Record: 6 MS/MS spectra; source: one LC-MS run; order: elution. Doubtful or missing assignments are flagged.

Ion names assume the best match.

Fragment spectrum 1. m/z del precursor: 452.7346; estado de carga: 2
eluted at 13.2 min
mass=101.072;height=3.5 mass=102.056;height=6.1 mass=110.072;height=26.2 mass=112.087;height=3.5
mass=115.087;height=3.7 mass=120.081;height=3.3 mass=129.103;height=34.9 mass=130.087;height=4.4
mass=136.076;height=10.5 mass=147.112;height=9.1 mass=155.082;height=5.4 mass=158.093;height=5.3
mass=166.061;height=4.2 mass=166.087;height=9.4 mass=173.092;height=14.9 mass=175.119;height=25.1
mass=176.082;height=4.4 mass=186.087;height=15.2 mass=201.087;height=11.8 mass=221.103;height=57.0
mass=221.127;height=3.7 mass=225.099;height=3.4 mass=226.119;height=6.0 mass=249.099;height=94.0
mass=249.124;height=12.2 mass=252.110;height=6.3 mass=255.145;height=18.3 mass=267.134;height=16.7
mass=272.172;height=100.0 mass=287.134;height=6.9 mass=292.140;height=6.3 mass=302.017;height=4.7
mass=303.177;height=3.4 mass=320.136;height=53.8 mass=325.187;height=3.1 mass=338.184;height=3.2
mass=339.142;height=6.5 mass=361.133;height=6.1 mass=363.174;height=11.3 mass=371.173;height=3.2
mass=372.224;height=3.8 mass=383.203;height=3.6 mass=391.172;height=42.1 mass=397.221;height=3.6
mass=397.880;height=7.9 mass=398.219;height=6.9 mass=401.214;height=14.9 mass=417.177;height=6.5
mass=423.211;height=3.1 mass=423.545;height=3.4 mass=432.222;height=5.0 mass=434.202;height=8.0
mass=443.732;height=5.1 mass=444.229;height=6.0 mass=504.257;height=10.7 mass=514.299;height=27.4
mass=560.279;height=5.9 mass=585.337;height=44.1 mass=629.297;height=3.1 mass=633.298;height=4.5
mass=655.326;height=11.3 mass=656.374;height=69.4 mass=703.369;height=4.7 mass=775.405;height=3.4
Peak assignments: no assignments
Match: no peptide assigned

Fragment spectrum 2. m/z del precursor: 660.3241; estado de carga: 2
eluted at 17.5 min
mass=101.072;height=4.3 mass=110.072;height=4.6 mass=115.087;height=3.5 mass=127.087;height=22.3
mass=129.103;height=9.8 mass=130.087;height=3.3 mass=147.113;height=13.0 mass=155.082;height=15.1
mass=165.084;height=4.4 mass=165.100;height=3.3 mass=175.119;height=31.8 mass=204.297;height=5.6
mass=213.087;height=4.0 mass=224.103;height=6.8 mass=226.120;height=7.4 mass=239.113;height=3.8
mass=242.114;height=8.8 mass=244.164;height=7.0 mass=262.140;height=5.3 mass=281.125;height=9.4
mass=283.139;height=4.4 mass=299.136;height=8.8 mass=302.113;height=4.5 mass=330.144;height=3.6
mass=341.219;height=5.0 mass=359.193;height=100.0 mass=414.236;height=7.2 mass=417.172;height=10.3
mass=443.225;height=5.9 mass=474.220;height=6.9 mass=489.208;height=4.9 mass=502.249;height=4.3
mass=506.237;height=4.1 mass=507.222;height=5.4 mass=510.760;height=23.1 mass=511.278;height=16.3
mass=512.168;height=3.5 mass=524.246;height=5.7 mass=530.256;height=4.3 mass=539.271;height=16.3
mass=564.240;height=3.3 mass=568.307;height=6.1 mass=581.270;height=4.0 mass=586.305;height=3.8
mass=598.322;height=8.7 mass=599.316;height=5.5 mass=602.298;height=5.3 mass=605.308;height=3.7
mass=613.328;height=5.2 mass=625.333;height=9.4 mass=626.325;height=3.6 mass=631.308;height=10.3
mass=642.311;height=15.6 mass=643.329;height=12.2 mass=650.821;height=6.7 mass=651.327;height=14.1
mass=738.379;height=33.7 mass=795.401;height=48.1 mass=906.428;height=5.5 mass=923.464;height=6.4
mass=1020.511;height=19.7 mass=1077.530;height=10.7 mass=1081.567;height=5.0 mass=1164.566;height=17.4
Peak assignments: no assignments
Match: no peptide assigned

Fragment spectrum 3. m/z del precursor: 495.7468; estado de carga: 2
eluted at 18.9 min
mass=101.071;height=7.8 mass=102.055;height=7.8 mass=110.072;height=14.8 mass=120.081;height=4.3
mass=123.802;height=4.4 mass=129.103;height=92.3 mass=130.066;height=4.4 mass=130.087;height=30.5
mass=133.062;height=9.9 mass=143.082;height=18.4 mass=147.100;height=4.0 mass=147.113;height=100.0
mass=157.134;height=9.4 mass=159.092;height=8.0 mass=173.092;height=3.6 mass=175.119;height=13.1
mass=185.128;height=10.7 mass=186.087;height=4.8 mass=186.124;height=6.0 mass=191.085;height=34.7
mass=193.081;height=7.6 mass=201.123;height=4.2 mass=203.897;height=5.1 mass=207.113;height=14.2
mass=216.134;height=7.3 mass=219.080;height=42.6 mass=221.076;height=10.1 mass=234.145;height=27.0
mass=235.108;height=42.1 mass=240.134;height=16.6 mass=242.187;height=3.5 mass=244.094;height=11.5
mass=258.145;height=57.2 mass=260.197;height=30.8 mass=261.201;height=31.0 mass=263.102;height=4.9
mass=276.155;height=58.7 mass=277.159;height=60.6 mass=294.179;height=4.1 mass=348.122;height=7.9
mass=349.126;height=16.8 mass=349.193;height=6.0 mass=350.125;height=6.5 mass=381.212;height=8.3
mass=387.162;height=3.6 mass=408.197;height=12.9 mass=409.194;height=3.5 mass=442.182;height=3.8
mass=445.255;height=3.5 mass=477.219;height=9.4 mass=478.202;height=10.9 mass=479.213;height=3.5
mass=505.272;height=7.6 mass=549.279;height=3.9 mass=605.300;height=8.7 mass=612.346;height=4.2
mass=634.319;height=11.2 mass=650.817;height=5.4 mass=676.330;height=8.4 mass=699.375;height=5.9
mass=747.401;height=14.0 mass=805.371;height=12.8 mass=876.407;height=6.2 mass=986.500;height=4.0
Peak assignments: 147.113 -> y1 +K, 234.145 -> y2 +S, 505.272 -> y4 +RD, 634.319 -> y5 +E, 747.401 -> y6 +L, 244.094 -> b2 +NE, 129.103 -> y1-H2O, 130.087 -> y1-NH3, 216.134 -> y2-H2O, 102.055 -> E immonium
Match: NELERDSK
Match probability: 80%
Close rivals: other (20%)

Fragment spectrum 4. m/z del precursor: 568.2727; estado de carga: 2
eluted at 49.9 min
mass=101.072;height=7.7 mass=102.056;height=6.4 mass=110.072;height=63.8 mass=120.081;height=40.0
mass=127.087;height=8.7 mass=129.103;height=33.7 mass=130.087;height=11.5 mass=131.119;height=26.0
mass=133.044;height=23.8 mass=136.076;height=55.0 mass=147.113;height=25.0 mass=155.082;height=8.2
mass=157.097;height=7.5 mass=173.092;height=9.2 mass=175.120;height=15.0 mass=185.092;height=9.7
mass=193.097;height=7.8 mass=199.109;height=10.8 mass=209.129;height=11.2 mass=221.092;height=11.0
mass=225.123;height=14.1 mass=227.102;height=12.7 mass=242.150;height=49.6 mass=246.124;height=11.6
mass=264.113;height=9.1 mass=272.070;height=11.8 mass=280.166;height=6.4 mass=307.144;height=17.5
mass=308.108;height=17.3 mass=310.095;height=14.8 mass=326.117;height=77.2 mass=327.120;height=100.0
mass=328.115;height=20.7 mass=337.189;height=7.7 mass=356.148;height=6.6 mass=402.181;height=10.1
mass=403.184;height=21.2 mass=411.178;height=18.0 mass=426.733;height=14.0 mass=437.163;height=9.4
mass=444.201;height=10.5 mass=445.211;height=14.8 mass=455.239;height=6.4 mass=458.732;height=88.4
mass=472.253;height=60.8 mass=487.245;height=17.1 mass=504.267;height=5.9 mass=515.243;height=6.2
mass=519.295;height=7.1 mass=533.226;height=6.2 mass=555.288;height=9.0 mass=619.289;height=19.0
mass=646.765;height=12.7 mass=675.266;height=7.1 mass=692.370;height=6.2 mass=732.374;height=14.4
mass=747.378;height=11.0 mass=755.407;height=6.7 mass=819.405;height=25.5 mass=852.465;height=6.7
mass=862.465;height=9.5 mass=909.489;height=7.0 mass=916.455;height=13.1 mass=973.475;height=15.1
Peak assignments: no assignments
Match: no reliable match

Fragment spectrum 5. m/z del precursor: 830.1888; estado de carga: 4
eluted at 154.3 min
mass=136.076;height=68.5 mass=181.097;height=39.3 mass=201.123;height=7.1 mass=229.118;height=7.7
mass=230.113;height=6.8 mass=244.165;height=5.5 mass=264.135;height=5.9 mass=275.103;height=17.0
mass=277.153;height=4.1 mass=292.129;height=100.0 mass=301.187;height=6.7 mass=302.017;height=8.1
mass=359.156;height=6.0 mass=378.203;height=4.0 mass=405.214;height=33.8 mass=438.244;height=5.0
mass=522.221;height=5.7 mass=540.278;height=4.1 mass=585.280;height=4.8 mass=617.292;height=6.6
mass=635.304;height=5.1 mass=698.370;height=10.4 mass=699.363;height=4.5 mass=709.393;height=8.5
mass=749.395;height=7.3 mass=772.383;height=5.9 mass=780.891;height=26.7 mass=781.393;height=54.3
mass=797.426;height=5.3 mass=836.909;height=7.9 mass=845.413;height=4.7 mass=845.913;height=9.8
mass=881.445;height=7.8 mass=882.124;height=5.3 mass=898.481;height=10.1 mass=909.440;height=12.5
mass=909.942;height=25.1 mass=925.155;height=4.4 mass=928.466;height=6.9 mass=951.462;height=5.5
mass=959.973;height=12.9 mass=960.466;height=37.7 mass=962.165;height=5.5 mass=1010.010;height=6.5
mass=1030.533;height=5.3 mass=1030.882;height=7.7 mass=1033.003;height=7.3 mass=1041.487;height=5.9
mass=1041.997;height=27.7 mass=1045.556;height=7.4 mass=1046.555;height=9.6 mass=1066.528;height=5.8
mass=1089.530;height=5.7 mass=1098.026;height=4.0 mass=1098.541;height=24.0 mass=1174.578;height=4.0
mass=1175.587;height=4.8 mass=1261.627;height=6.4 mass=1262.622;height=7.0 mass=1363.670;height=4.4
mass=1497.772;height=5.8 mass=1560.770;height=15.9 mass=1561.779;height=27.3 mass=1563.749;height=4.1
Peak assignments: no assignments
Match: no peptide assigned

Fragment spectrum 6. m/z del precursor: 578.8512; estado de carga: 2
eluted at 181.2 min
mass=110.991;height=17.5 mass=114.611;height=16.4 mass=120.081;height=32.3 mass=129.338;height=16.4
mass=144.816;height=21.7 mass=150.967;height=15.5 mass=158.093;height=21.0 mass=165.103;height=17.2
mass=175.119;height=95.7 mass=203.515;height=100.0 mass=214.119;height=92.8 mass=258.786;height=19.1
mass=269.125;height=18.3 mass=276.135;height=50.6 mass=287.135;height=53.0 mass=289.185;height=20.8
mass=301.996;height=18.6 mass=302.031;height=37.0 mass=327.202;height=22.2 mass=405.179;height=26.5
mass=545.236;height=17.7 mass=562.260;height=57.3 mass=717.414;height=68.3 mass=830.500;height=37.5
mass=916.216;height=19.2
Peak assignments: 289.185 -> y3 +AAK, 717.414 -> y7, 830.500 -> y8 +L, 214.119 -> b2 +VN, 327.202 -> b3 +L
Match: VNLLSVLEAAK
Match probability: 80%
Close rivals: other (20%)

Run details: Source species: Homo sapiens. SDS lysis, bead homogenisation, SP3 clean-up, trypsin/LysC digestion, StageTips; pooled peptide reference; nanoLC C18 200-min gradient; Q Exactive HF-X Top20 DDA (reference) or Orbitrap Fusion (individual samples); label-free. Sample conditions: run type: pooled QC; method: Q Exactive HF-X, label-free data-dependent acquisition, unfractionated. Enzyme: trypsin. Fragmented using HCD.